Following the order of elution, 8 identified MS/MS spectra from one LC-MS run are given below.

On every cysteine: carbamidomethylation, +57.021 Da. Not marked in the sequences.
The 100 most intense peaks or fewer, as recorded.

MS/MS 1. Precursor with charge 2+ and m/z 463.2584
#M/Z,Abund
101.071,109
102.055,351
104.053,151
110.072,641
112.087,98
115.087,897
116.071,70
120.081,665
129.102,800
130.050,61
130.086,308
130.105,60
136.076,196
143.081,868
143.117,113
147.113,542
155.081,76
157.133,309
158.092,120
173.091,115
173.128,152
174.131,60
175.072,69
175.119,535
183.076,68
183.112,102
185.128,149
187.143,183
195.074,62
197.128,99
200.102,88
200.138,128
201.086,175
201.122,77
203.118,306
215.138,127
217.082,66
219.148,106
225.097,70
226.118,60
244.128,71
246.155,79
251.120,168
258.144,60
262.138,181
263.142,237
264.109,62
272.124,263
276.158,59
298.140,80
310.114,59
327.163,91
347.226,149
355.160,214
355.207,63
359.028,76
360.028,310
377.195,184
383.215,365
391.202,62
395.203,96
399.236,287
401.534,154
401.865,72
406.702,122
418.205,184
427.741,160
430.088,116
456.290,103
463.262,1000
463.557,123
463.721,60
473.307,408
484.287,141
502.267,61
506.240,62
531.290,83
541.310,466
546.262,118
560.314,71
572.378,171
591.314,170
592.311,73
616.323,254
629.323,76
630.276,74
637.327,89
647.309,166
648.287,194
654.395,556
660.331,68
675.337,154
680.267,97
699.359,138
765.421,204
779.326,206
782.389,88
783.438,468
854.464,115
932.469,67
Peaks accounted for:
- y1, 147.113
- y3, 347.226
- y4, 484.287
- y5, 541.310
- y6, 654.395
- y7, 783.438
- y8, 854.464
- y8++, 427.741
- b2, 143.081
- b3, 272.124
- y1-H2O, 129.102
- y1-NH3, 130.086
- y7-H2O, 765.421
- y7-H2O++, 383.215
- a2, 115.087
- a3, 244.128
- LGHS internal, 395.203
- imm. E, 102.055
- imm. H, 110.072
- y1-H2O isotope, 130.105
ID: AAELGHSLK [99%]
Modifications: none
Formula: C40H68N12O13
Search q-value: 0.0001
Neutral mass: 924.502 Da
Stretches of unproven order: S7-L8

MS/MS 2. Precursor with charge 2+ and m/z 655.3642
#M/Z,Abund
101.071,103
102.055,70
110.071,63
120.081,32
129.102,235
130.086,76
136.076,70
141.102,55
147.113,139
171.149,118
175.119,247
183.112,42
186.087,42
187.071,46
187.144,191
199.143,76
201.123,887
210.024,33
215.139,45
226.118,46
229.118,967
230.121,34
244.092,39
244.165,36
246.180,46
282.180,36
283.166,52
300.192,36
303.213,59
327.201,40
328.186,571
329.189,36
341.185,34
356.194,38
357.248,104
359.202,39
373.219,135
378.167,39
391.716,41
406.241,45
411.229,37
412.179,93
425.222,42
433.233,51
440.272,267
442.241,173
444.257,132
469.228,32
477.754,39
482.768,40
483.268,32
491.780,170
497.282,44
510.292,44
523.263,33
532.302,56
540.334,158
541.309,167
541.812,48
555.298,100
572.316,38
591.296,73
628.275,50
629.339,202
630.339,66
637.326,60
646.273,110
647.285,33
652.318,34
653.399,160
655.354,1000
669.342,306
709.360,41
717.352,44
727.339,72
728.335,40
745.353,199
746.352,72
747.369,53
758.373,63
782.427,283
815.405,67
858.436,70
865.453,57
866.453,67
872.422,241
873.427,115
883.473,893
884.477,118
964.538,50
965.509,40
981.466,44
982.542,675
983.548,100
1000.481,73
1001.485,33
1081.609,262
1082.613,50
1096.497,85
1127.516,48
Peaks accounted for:
- y1, 175.119
- y2, 303.213
- y3, 440.272
- y4, 555.298
- y5, 669.342
- y6, 782.427
- y6++, 391.716
- y7, 883.473
- y7++, 442.241
- y8, 982.542
- y8++, 491.780
- y9, 1081.609
- y9++, 541.309
- b2, 229.118
- b3, 328.186
- y5-NH3, 652.318
- y7-NH3, 866.453
- y7-H2O++, 433.233
- y8-H2O, 964.538
- y8-NH3, 965.509
- y8-H2O++, 482.768
- y9-H2O++, 532.302
- b5-H2O, 510.292
- a2, 201.123
- a3, 300.192
- VV-CO internal, 171.149
- TI-CO internal, 187.144
- VV internal, 199.143
- TI internal, 215.139
- imm. H, 110.071
- b2 isotope, 230.121
- b3 isotope, 329.189
- y8-H2O++ isotope, 483.268
- y9++ isotope, 541.812
- y7 isotope, 884.477
- y8 isotope, 983.548
- y9 isotope, 1082.613
ID: DIVVTINDHKR [99%]
Modifications: none
Formula: C56H96N18O18
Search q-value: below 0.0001
Neutral mass: 1308.714 Da
Stretches of unproven order: D1-I2
Probable second peptide in the scan: RKPDQTLDEDDPGAAPLK, 3+, precursor 656.00. Ions: y1 147.113, y3 357.248, b4 497.282, y7 653.399, y11 1127.516

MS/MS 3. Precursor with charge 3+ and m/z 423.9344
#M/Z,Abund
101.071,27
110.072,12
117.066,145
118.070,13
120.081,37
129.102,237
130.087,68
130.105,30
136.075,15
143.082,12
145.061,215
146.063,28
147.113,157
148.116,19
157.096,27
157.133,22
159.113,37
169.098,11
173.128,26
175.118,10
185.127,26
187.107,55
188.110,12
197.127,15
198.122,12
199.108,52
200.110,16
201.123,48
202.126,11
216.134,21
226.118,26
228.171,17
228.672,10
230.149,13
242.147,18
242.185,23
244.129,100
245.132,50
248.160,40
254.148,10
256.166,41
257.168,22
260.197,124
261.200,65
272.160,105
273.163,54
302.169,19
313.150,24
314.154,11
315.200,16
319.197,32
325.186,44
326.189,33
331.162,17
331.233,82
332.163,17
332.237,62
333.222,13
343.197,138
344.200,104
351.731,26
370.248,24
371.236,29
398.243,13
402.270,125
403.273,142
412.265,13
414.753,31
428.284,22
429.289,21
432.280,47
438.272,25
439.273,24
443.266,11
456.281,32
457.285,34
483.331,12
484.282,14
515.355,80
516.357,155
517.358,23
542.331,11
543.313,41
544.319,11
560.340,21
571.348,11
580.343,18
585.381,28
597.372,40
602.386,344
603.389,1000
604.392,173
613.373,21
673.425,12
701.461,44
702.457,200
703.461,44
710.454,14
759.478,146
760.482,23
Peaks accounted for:
- y1, 147.113
- y2, 248.160
- y3, 319.197
- y4, 432.280
- y5, 560.340
- y6, 673.425
- b2, 242.185
- b3, 370.248
- b4, 483.331
- b5, 597.372
- b6, 710.454
- y1-H2O, 129.102
- y1-NH3, 130.087
- y2-H2O, 230.149
- y3-NH3, 302.169
- y5-H2O, 542.331
- y5-NH3, 543.313
- y5-NH3++, 272.160
- b5-NH3, 580.343
- imm. Q, 101.071
- y1-H2O isotope, 130.105
- y1 isotope, 148.116
- y5-NH3 isotope, 544.319
ID: LKQINIQLATK [90%]
Modifications: none
Formula: C57H104N16O16
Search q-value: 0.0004
Neutral mass: 1268.781 Da
Stretches of unproven order: L1-K2
Probable second peptide in the scan: SGVSLAALK, 2+, precursor 423.26. Ions: b2 145.061, b3 244.129, y2 260.197, b4 331.162, y3 331.233, y4 402.270, y5 515.355, y6 602.386

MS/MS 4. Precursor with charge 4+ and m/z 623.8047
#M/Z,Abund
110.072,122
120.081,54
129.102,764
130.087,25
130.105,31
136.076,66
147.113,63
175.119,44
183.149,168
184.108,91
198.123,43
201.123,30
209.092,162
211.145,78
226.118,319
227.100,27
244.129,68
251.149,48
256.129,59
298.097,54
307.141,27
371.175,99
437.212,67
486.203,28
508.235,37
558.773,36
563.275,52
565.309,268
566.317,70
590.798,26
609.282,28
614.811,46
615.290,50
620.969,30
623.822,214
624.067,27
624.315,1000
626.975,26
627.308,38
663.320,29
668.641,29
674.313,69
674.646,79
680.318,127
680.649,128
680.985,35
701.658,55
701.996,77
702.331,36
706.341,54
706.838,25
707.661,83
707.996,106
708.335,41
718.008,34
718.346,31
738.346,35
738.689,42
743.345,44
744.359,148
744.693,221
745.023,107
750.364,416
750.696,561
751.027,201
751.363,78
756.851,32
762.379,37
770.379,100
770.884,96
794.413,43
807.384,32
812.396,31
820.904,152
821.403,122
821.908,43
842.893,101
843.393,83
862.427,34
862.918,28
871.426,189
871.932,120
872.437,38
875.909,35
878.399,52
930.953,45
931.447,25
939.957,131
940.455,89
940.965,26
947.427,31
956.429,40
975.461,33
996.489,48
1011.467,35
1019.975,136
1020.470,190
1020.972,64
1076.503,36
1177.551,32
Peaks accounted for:
- y1, 147.113
- y4, 565.309
- y13++, 770.379
- y14++, 820.904
- y16++, 939.957
- y16+++, 626.975
- y17++, 1019.975
- y17+++, 680.318
- y18+++, 718.008
- y19+++, 750.364
- b2, 244.129
- b15++, 871.426
- b19+++, 744.359
- y1-H2O, 129.102
- y1-NH3, 130.087
- y14-NH3++, 812.396
- y16-H2O++, 930.953
- y17-NH3++, 1011.467
- b2-H2O, 226.118
- b2-NH3, 227.100
- PI-CO internal, 183.149
- PI internal, 211.145
- CH internal, 298.097
- PIC internal, 371.175
- PICH internal, 508.235
- PICHT internal, 609.282
- imm. H, 110.072
- imm. F, 120.081
- y1-H2O isotope, 130.105
- y4 isotope, 566.317
- y16+++ isotope, 627.308
- y17+++ isotope, 680.649
- y17+++ 2nd isotope, 680.985
- y18+++ isotope, 718.346
- b19+++ isotope, 744.693
- b19+++ 2nd isotope, 745.023
- y19+++ isotope, 750.696
- y19+++ 2nd isotope, 751.027
- y19+++ 3rd isotope, 751.363
- y13++ isotope, 770.884
- y14++ isotope, 821.403
- y14++ 2nd isotope, 821.908
- b15++ isotope, 871.932
- b15++ 2nd isotope, 872.437
- y16-H2O++ isotope, 931.447
- y16++ isotope, 940.455
- y16++ 2nd isotope, 940.965
- y17++ isotope, 1020.470
- y17++ 2nd isotope, 1020.972
ID: DKPICHTTGAFLRDEADFRDK [99%]
Modifications: only the fixed ones
Formula: C107H166N32O35S
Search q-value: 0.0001
Neutral mass: 2491.190 Da
Stretches of unproven order: D1-K2, H6-T7, G9-E15, A16-D17, F18-R19

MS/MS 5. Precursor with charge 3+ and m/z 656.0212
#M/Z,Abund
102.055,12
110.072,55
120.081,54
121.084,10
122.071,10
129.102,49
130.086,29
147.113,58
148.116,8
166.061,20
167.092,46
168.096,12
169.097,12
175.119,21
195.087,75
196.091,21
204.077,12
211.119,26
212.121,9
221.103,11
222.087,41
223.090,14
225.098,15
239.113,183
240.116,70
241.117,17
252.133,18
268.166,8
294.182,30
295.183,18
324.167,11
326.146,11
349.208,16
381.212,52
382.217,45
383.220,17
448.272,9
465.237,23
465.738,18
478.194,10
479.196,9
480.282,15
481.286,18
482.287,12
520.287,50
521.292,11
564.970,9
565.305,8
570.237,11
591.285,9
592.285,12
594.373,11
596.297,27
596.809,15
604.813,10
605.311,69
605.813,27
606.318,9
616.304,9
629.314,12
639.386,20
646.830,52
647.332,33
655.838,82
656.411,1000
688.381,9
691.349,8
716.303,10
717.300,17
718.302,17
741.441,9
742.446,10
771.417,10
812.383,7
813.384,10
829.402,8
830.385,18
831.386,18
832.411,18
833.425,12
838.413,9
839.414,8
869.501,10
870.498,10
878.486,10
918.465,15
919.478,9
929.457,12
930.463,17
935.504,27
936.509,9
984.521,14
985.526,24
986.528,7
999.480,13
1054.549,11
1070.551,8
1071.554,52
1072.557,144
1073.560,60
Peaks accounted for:
- y1, 147.113
- y3, 349.208
- y4, 448.272
- y8, 878.486
- y9, 935.504
- b2, 225.098
- b3, 324.167
- b5, 520.287
- b7, 688.381
- b9, 918.465
- y1-H2O, 129.102
- y1-NH3, 130.086
- b8-H2O, 771.417
- b11-H2O, 1070.551
- imm. E, 102.055
- imm. H, 110.072
- y1 isotope, 148.116
- b5 isotope, 521.292
- y9 isotope, 936.509
ID: HSVPVPATELGSTELVTTK [99%]
Modifications: none
Formula: C86H144N22O30
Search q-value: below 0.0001
Neutral mass: 1965.042 Da
Stretches of unproven order: H1-S2, P4-V5, P6-A7, T8-E9, S12-L15
Probable second peptide in the scan: THSDQFLVSFK, 2+, precursor 654.83. Ions: b2 239.113, y2 294.182, b3 326.146, y3 381.212, y4 480.282, b6 716.303

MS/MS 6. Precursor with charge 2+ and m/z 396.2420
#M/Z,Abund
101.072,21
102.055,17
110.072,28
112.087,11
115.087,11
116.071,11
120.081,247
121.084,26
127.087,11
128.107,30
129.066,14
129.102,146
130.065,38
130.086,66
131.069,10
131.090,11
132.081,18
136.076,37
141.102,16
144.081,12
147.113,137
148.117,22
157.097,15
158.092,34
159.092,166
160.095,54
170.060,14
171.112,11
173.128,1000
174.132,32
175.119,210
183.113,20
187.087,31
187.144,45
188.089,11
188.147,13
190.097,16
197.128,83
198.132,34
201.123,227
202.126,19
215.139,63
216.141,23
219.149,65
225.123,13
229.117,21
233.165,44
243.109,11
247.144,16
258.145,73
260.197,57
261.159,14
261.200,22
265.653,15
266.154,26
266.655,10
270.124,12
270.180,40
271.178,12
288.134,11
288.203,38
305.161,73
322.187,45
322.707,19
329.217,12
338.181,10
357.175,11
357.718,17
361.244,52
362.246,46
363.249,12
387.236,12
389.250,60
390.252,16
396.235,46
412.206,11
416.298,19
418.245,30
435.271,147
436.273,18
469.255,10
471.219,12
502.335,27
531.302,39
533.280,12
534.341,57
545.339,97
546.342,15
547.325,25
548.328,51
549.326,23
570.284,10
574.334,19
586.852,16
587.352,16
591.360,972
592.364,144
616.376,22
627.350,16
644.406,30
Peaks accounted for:
- y1, 175.119
- y2, 322.187
- y3, 435.271
- y4, 534.341
- y5, 591.360
- b2, 201.123
- b3, 258.145
- y1-NH3, 158.092
- y2-NH3, 305.161
- y3-NH3, 418.245
- y5-NH3, 574.334
- b2-H2O, 183.113
- a2, 173.128
- precursor-H2O++, 387.236
- GV-CO internal, 129.102
- GV internal, 157.097
- LG internal, 171.112
- IF-CO internal, 233.165
- IF internal, 261.159
- LGV internal, 270.180
- imm. R-NH3, 112.087
- imm. F, 120.081
- imm. F isotope, 121.084
- a2 isotope, 174.132
- b2 isotope, 202.126
- y3 isotope, 436.273
- y5 isotope, 592.364
ID: SLGVIFR [99%]
Modifications: none
Formula: C37H62N10O9
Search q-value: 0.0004
Neutral mass: 790.469 Da
Stretches of unproven order: S1-L2

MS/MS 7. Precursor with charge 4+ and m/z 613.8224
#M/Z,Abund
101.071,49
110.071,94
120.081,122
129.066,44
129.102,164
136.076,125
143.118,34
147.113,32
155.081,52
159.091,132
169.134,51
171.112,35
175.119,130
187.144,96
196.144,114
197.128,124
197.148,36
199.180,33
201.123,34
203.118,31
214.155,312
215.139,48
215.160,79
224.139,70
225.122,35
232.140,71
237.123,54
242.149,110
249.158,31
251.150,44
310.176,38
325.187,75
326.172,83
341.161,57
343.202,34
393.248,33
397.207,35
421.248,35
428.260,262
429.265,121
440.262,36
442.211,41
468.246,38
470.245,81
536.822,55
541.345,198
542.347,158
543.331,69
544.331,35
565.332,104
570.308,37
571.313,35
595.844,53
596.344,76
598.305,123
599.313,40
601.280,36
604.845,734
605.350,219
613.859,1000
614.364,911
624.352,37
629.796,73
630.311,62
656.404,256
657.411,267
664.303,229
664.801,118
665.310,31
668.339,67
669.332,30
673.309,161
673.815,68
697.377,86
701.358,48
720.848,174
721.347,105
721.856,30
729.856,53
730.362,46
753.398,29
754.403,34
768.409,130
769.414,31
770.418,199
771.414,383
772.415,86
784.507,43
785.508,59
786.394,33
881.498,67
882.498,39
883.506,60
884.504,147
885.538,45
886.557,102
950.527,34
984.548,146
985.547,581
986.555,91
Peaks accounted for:
- y1, 175.119
- y4, 470.245
- y5, 598.305
- y6, 697.377
- y7, 768.409
- y8, 881.498
- b2, 251.150
- b11++, 601.280
- b12++, 629.796
- b13++, 673.309
- b14++, 729.856
- b15++, 786.394
- b13-H2O++, 664.303
- b14-H2O++, 720.848
- imm. Q, 101.071
- imm. H, 110.071
- y5 isotope, 599.313
- b13-H2O++ isotope, 664.801
- b13++ isotope, 673.815
- b14-H2O++ isotope, 721.347
- b14-H2O++ 2nd isotope, 721.856
- b14++ isotope, 730.362
- y7 isotope, 769.414
- y8 isotope, 882.498
ID: HLQEAGHEVEAGSLLLAVQGTHR [99%]
Modifications: none
Formula: C105H170N34O34
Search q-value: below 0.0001
Neutral mass: 2451.260 Da
Stretches of unproven order: H1-L2, Q3-A11, G20-H22

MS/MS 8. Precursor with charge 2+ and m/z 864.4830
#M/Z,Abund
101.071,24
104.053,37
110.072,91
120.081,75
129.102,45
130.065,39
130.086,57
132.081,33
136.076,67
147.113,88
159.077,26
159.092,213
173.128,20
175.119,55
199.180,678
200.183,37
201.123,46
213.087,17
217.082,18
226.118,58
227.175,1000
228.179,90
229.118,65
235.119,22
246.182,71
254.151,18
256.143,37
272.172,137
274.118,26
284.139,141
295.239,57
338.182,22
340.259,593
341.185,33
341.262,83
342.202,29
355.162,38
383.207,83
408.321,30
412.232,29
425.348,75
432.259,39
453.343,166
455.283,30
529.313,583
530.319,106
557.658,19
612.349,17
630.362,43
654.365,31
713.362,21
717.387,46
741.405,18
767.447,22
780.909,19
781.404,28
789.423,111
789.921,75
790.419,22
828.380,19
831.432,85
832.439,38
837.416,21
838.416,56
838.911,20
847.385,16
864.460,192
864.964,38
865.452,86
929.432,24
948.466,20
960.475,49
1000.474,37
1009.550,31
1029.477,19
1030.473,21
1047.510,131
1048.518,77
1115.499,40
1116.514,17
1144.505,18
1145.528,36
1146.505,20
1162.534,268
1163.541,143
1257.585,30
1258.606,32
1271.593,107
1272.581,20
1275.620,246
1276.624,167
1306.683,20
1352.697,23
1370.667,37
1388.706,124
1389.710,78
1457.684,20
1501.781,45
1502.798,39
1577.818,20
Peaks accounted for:
- y1, 147.113
- y2, 246.182
- y3, 432.259
- y4, 529.313
- y5, 630.362
- y6, 717.387
- y7, 831.432
- y8, 960.475
- y9, 1047.510
- y10, 1162.534
- y11, 1275.620
- y12, 1388.706
- y13, 1501.781
- b2, 227.175
- b3, 340.259
- b4, 453.343
- y1-H2O, 129.102
- y1-NH3, 130.086
- y5-H2O, 612.349
- y9-NH3, 1030.473
- y11-NH3, 1258.606
- a2, 199.180
- a4, 425.348
- LD-CO internal, 201.123
- SE internal, 217.082
- LD internal, 229.118
- PW-CO internal, 256.143
- PW internal, 284.139
- ILD internal, 342.202
- PWV internal, 383.207
- IILD internal, 455.283
- imm. W, 159.092
- a2 isotope, 200.183
- b2 isotope, 228.179
- b3 isotope, 341.262
- y4 isotope, 530.319
- y7 isotope, 832.439
- y9 isotope, 1048.518
- y10 isotope, 1163.541
- y11 isotope, 1276.624
- y12 isotope, 1389.710
ID: LIIILDSENSTPWVK [99%]
Modifications: none
Formula: C80H130N18O24
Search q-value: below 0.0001
Neutral mass: 1726.951 Da
Stretches of unproven order: none

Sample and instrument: Species: Mus musculus. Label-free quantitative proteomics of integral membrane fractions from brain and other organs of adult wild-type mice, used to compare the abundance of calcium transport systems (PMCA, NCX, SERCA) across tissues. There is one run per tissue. Experimental condition: genotype: wild type; material: spleen; extract: integral membrane fraction (carbonate-extracted); time: adult. Digested with trypsin.